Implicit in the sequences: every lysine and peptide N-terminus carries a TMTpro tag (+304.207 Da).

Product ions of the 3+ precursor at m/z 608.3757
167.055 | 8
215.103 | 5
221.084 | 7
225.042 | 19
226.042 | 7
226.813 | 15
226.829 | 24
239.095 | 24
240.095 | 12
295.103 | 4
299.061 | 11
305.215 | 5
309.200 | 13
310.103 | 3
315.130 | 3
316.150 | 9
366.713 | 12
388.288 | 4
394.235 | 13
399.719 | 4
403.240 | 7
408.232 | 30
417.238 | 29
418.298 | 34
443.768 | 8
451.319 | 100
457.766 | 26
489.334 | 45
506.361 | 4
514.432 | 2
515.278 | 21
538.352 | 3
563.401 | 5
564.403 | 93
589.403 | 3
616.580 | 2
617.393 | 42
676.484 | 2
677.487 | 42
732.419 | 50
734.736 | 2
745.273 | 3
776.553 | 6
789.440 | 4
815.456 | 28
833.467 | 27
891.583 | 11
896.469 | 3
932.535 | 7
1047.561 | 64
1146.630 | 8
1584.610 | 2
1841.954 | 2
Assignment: LAQDTVDVLLK (99%)
Formula: C70[13C]14H145N15[15N]4O24; Share of listed intensity explained: 64%; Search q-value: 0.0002; Source protein: Uncharacterized protein (Bd2132, Q6ML85); Location: 93-103; Measured neutral mass: 1822.105 Da
Assignments:
215.103 internal VD
305.215 tag ion
315.130 internal AQD
316.150 internal DTV
418.298 b1
451.319 y1
489.334 b2
564.403 y2
589.403 a3
617.393 b3
677.487 y3
732.419 b4
776.553 y4
815.456 b5-H2O
833.467 b5
891.583 y5
932.535 b6
1047.561 b7
1146.630 b8

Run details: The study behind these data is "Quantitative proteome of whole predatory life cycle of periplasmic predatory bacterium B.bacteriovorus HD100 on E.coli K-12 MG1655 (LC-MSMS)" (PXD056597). The sample was obtained from Bdellovibrio bacteriovorus HD100. Cleavage enzyme: trypsin. MS used: Orbitrap Fusion Lumos.